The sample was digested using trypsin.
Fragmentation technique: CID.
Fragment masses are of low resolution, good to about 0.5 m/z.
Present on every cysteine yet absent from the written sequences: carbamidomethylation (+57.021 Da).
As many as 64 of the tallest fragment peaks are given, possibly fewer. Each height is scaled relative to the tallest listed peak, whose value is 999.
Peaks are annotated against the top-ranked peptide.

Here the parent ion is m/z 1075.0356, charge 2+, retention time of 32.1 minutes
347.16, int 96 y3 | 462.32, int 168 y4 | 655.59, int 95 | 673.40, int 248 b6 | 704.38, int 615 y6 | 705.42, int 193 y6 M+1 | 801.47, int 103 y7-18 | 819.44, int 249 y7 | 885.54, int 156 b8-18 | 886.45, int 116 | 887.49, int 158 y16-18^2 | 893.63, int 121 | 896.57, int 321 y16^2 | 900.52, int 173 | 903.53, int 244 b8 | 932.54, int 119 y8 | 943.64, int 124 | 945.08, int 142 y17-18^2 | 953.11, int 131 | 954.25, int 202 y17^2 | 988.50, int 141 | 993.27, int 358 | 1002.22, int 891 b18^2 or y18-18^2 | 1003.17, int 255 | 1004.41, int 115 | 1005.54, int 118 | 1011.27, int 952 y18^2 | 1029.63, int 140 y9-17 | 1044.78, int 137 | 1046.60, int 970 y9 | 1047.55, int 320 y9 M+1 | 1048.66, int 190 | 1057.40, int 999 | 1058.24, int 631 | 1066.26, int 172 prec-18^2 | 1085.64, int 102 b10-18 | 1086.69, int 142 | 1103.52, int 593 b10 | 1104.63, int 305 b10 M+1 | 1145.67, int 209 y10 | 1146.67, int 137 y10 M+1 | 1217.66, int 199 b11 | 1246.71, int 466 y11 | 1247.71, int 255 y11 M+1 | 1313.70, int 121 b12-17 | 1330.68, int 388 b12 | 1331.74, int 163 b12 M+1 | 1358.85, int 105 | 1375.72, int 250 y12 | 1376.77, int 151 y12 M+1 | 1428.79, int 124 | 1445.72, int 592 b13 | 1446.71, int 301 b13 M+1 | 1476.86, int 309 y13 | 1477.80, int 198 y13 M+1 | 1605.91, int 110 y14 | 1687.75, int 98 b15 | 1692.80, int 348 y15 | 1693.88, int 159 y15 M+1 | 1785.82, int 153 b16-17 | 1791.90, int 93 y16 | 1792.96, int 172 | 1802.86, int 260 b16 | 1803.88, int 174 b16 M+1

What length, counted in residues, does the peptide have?
Residues: 19.

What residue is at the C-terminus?
Lysine, i.e. K.

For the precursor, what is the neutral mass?
Neutral mass: 2148.057 Da; formula: (m/z − 1.00728) × 2.

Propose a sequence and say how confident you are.
KNDVSETETVNIDNKDTVK (high)

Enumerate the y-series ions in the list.
y3, y4, y6, y7, y8, y9, y10, y11, y12, y13, y14, y15, y16, y17 and y18.